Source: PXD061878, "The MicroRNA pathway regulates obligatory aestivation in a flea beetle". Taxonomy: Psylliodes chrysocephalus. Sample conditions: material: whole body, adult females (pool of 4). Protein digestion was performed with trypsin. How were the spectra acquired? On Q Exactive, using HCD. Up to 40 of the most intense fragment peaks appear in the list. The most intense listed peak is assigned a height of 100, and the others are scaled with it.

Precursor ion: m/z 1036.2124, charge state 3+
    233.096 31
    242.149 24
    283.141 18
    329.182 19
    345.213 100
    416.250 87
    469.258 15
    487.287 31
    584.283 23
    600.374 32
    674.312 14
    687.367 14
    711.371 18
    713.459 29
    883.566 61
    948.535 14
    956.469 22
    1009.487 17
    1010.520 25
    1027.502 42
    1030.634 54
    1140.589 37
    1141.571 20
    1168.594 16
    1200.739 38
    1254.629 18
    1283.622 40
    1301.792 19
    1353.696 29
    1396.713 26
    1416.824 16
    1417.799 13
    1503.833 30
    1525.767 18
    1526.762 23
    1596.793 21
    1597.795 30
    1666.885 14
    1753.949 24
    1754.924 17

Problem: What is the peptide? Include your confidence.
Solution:
1. AIGSPADVSSAAINVSYSDTGLFGILLAAPTK [high]

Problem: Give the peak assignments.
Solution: 345.213 = y3 | 416.250 = y4 | 883.566 = y9 | 1030.634 = y10 | 1027.502 = b12 | 1200.739 = y12 | 1140.589 = b13 | 600.374 = y6 | 487.287 = y5 | 1503.833 = y15 | 713.459 = y7 | 1353.696 = b15 | 242.149 = b3 | 1753.949 = y17 | 956.469 = b11 | 329.182 = b4 | 1301.792 = y13 | 1254.629 = b14 | 711.371 = b8 | 1009.487 = b12-H2O | 1416.824 = y14 | 1666.885 = y16

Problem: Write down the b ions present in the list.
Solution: b3, b4, b8, b11, b12, b13, b14 and b15.

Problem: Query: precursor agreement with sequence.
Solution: Theoretical m/z = 1036.2151, thus error = -2.6 ppm.

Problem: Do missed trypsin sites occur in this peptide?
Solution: The peptide contains none.